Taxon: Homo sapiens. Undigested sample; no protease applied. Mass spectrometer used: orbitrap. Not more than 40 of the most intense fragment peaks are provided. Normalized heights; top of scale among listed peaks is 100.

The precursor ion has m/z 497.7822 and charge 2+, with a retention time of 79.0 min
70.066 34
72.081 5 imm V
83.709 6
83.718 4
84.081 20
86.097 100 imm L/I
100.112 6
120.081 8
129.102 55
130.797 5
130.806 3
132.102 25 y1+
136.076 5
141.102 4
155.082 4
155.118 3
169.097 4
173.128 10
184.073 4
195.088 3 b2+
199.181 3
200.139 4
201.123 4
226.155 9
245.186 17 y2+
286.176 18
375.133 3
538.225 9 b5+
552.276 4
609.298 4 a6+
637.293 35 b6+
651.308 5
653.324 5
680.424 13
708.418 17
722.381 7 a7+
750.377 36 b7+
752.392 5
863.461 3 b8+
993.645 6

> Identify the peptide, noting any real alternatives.
GHVEDVLLI [0.99]